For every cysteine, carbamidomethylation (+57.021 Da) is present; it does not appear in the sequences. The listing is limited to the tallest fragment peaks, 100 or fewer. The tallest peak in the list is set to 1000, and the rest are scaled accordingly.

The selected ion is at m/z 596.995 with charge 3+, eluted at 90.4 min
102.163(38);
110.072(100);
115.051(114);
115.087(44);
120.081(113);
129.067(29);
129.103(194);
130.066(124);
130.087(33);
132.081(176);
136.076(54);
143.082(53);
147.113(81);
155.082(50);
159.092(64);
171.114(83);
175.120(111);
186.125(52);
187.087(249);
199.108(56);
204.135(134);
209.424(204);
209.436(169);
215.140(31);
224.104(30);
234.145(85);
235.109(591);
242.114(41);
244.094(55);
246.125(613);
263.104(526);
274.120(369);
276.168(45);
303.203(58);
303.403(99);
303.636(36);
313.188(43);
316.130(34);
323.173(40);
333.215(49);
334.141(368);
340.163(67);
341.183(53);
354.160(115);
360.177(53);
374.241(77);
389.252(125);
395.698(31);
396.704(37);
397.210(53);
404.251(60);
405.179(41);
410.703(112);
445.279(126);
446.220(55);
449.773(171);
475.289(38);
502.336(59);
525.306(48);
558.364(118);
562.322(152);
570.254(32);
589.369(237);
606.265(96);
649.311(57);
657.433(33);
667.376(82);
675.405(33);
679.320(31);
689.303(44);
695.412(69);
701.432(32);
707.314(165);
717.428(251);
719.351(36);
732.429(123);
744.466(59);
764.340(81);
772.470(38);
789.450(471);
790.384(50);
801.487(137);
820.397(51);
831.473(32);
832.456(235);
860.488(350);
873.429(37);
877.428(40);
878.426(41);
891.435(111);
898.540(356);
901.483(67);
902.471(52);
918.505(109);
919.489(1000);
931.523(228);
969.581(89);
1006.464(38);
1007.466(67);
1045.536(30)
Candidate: TPENQHLAPGSVIAAVGK
Estimated confidence: secure
Mods: none
Molecular formula: C78H129N23O25
Calculated monoisotopic mass: 1787.9530 Da
Matched intensity: 25%
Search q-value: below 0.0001
Organism: Drosophila melanogaster
Order not shown by the fragments: T1-P2, E3-Q5
Annotation: 898.540 = y10+ | 129.103 = y1-H2O+ | 449.773 = y10++ | 707.314 = b6+ | 801.487 = y9+ | 204.135 = y2+ | 445.279 = y5+ | 558.364 = y6+ | 354.160 = b6++ | 410.703 = b7++ | 891.435 = b8+ | 110.072 = imm(H) | 606.265 = internal PENQH | 969.581 = y11+ | 171.114 = a2+ | 147.113 = y1+ | 374.241 = y4+ | 744.466 = y8+ | 303.203 = y3+ | 199.108 = b2+ | 446.220 = b8++ | 341.183 = internal PGSV | 186.125 = y2-H2O+ | 820.397 = b7+ | 525.306 = internal PGSVIA | 689.303 = b6-H2O+ | 242.114 = internal PGS | 873.429 = b8-H2O+ | 719.351 = internal PENQHL | 130.087 = y1-NH3+ | 657.433 = y7+ | 570.254 = b5+ | 679.320 = a6+ | 224.104 = internal PGS-H2O

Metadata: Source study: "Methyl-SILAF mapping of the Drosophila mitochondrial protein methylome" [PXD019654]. Source species: Drosophila melanogaster. Digest: trypsin. Peptides were fragmented with HCD.